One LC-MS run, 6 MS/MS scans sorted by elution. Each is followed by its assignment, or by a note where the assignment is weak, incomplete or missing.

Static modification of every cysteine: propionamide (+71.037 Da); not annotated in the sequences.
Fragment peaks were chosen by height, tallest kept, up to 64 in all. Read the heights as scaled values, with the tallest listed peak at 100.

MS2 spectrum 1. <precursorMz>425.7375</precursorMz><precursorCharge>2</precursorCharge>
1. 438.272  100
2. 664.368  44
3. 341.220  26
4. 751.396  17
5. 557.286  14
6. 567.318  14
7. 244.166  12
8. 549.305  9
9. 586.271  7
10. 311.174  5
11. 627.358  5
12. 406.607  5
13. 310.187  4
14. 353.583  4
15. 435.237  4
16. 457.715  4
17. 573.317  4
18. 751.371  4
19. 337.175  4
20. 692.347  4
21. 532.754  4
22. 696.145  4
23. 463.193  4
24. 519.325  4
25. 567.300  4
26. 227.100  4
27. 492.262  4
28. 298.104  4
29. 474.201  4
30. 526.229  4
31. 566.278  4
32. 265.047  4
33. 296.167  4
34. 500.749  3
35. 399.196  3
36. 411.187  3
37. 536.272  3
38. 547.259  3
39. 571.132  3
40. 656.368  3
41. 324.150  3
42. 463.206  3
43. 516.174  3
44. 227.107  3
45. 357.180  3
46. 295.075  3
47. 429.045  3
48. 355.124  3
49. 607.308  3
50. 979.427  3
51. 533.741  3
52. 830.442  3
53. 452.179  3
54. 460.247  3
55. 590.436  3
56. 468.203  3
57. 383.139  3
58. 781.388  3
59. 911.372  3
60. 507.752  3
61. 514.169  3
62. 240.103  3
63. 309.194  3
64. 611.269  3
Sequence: VSPEPPPK
Match probability: 0.99
Molecular formula: C39H63N9O12
Intensity explained: 53%
Cleavages seen: 6 of 7
Protein: Band 4.1-like protein 1 (EPB41L1, Q9H4G0)
Position in protein: 377-384
Termini: one end was not made by the enzyme
Peak identities:
m/z 244.166: y2
m/z 341.220: y3
m/z 411.187: SPEP internal
m/z 438.272: y4
m/z 549.305: y5-18
m/z 567.318: y5
m/z 607.308: b6
m/z 664.368: y6
m/z 751.396: y7

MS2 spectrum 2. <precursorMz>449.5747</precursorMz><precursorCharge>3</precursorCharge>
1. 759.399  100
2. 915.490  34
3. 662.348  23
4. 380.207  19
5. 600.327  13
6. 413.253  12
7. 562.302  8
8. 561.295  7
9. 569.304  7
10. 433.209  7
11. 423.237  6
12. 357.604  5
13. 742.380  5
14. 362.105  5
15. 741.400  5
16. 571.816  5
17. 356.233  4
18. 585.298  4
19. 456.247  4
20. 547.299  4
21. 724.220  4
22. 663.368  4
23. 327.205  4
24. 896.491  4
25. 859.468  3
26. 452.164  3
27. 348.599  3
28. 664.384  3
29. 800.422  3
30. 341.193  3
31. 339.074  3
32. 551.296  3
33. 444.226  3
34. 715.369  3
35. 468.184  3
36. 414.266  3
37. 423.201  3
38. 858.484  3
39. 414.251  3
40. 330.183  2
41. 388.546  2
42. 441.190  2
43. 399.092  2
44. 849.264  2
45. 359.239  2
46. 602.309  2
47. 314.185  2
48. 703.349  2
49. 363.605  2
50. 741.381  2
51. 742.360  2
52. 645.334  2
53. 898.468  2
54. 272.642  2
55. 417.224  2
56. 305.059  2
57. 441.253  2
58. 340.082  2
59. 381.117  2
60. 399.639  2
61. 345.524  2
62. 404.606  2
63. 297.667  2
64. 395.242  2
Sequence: no confident match

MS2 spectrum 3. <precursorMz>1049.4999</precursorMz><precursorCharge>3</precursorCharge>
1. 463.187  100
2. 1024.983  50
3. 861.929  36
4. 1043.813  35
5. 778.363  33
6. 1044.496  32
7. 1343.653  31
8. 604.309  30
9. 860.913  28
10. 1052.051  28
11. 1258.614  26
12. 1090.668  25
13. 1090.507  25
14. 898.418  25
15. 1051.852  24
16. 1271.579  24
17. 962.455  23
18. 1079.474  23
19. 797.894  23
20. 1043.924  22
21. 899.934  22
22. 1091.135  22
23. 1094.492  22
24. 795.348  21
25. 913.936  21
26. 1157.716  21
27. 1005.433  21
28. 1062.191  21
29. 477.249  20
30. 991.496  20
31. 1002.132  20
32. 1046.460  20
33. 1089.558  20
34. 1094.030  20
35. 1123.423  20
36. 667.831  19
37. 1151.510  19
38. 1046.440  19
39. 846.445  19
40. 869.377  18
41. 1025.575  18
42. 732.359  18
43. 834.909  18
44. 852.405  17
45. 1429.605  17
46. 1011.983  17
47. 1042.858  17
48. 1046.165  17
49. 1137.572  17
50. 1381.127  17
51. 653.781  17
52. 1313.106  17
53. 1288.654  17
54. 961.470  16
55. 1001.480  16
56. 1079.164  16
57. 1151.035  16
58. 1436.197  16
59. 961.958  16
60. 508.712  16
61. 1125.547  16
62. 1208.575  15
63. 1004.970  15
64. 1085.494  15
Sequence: none found

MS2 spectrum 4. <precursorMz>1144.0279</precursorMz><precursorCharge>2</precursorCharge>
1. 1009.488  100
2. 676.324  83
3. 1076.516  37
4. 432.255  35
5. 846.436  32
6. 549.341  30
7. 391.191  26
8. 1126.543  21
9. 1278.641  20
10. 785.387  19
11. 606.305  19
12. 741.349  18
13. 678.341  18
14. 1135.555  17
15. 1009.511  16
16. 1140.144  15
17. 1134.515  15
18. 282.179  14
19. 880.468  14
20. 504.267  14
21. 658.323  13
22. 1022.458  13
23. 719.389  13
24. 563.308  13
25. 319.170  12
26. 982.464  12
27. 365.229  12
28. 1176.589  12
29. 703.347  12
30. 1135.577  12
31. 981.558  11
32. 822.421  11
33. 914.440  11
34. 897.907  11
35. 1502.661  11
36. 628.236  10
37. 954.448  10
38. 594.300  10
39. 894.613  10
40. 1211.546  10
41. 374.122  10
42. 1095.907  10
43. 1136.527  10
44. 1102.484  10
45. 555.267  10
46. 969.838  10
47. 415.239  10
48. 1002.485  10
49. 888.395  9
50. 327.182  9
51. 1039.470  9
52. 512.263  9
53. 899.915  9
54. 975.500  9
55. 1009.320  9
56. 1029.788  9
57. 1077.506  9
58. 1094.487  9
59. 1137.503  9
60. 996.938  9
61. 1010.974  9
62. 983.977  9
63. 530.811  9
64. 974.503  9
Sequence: VPVESCVQ(+0.98)YTSCELCLGSR
Match probability: 0.80
Peak identities:
m/z 319.170: y3
m/z 432.255: y4
m/z 512.263: b5
m/z 555.267: y9(2+)
m/z 606.305: y5
m/z 719.389: y6
m/z 785.387: b7
m/z 888.395: y14(2+)
m/z 914.440: b8
m/z 1022.458: y8
m/z 1077.506: b9
m/z 1094.487: y18(2+)
m/z 1502.661: y12

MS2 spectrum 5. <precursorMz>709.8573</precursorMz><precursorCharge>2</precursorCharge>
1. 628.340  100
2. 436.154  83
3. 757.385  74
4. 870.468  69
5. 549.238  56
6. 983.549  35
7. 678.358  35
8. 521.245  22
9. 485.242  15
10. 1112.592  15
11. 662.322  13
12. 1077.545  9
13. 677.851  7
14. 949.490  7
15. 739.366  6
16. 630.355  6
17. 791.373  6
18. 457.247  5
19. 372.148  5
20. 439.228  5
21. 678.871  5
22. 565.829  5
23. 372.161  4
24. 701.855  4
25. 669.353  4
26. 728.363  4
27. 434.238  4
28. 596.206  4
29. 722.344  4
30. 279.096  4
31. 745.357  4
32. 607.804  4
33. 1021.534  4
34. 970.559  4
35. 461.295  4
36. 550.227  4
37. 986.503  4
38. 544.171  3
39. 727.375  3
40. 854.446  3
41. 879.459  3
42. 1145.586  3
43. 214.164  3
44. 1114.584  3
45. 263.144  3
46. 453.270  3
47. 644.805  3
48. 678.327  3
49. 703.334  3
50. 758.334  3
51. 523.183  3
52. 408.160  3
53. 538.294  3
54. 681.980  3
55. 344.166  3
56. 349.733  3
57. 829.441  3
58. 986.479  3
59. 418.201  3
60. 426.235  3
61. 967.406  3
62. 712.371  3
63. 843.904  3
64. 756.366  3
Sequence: (+27.99)-FMELLEPLNER
Match probability: 0.90
Molecular formula: C63H99N15O20S
Intensity explained: 67%
Cleavages seen: 6 of 10
Protein: Spectrin beta chain, non-erythrocytic 1 (SPTBN1, Q01082)
Position in protein: 1467-1477
Peak identities:
m/z 408.160: a3
m/z 418.201: y3
m/z 436.154: b3
m/z 453.270: LLEP internal
m/z 521.245: a4
m/z 549.238: b4
m/z 628.340: y5
m/z 662.322: b5
m/z 739.366: y6-18
m/z 757.385: y6
m/z 791.373: b6
m/z 870.468: y7
m/z 983.549: y8
m/z 1112.592: y9

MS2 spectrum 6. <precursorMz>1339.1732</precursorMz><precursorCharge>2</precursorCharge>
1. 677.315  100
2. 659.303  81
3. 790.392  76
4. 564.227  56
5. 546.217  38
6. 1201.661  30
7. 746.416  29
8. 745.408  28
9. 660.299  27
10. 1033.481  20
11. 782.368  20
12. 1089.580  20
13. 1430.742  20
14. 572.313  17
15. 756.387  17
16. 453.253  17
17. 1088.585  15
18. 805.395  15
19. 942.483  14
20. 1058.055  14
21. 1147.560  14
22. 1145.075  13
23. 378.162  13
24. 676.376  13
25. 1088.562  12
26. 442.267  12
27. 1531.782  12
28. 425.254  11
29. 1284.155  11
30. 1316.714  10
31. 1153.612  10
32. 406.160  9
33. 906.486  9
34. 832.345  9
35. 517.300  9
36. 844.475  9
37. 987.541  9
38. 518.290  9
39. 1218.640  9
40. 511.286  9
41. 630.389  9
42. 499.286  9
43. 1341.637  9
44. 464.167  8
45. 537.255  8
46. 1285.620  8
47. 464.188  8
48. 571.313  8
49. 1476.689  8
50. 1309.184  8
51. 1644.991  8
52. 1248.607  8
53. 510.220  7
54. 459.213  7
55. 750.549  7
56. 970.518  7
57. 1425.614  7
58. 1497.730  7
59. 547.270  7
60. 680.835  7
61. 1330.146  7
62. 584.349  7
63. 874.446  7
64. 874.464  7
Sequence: (+43.01)-AEYGTLLQDLTNNITLEDLEQLK
Match probability: 0.35
Peak identities:
m/z 499.286: y4-18
m/z 517.300: y4
m/z 630.389: y5
m/z 660.299: b6-18
m/z 745.408: y6
m/z 874.446: y7
m/z 970.518: y8-17
m/z 987.541: y8
m/z 1088.585: y9
m/z 1089.580: y9 iso1
m/z 1147.560: b10
m/z 1201.661: y10
m/z 1248.607: b11
m/z 1476.689: b13

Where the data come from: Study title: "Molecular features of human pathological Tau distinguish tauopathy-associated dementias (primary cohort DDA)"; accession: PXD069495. Sample source (organism): Homo sapiens. Experimental condition: material: cerebral cortex; clinical group: chronic traumatic encephalopathy; extract: sarkosyl-insoluble fraction. Enzyme: trypsin. Instrument = timsTOF Pro.